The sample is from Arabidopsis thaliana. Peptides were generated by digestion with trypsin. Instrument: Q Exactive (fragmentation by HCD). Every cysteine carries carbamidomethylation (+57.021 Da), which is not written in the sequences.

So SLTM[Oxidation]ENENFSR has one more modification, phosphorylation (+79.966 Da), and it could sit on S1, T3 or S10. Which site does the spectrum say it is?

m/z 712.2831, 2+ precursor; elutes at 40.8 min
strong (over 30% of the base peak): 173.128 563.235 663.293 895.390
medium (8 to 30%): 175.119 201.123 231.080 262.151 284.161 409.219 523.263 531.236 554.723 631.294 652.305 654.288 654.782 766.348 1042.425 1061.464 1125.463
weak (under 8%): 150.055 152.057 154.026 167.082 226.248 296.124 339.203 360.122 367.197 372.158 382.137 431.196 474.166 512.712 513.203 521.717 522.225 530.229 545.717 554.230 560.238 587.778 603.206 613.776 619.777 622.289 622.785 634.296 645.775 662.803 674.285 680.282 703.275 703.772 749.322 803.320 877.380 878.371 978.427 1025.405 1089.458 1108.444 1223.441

T3 is the modified position, so the peptide reads SLT[Phospho]M[Oxidation]ENENFSR. Modification at T3 explains b2 at 201.123 and y9 at 1223.441; modification at S1 does not. Ion evidence (y6 at 766.348, y7 at 895.390 and y8 at 1042.425) fits T3, not S10.

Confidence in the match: 99%
Peak labels:
663.293	parent-H3PO4 2+
563.235	y9-H3PO4 2+
895.390	y7
173.128	a2
766.348	y6
1125.463	y9-H3PO4
1042.425	y8
523.263	y4
262.151	y2
201.123	b2
652.305	y5
409.219	y3
284.161	b3-H3PO4
175.119	y1
978.427	y8-CH4SO
431.196	b4-H3PO4
619.777	y10-H3PO4 2+
680.282	parent-CH4SO 2+
521.717	y8 2+
560.238	b5-H3PO4
877.380	y7-H2O
703.772	parent-NH3 2+
382.137	b3
878.371	y7-NH3
1223.441	y9
749.322	y6-NH3
634.296	y5-H2O
803.320	b7-H3PO4
703.275	parent-H2O 2+
1025.405	y8-NH3
513.203	y8-NH3 2+
674.285	b6-H3PO4
512.712	y8-H2O 2+